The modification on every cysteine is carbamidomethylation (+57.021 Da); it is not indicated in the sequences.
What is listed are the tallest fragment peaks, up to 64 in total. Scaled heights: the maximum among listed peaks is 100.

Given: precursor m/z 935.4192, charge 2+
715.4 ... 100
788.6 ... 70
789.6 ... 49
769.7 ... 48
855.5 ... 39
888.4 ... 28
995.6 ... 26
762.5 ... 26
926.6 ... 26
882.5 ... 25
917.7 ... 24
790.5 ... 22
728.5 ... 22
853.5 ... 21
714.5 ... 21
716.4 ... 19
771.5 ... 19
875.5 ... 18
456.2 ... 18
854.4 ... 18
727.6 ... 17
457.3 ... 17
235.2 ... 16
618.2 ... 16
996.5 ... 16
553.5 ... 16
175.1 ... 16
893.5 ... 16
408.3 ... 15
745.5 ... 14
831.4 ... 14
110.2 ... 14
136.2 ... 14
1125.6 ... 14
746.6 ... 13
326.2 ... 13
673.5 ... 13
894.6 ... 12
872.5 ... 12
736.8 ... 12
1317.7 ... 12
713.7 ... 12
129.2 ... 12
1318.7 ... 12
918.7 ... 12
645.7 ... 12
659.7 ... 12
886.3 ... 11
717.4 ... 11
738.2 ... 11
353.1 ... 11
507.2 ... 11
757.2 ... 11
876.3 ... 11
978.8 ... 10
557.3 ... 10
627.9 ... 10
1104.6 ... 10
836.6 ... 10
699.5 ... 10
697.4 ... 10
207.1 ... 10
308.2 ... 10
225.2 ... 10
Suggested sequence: VYDETHHLHGQHSFY
Match confidence: 99%
PTMs: none | Formula: C85H112N24O25 | Monoisotopic mass: 1868.8230 Da | Explained intensity: 22% | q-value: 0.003 | Source protein: Fe/S biogenesis protein NfuA (nfuA, P57609) | Residues: 178-192 | Neutral mass: 1868.824 Da | Residues whose order the peaks leave open: V1-E4, T5-H6, H9-Q11, H12-Y15
Ion assignments: imm H at 110.2, imm Y at 136.2, a2 at 235.2, b4 at 507.2, y4 at 553.5, y6 or y12-H2O++ at 738.2, b6 at 745.5, y7 at 875.5, y7 M+1 at 876.3, b7 at 882.5, parent-H2O++ at 926.6, b8 at 995.6, b8 M+1 at 996.5, y9 at 1125.6, b11 at 1317.7, b11 M+1 at 1318.7

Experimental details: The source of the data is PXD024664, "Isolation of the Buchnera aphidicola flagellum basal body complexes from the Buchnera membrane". Sample: Buchnera aphidicola str. APS (Acyrthosiphon pisum). Recorded for this sample: strain: APS (symbiont of Acyrthosiphon pisum); material: Buchnera cells isolated from pea aphids; host: Acyrthosiphon pisum line LSR1, 4th instar. The peptides come from proteins digested with trypsin. The data come from Orbitrap Fusion. Fragment tolerance: 0.5 m/z.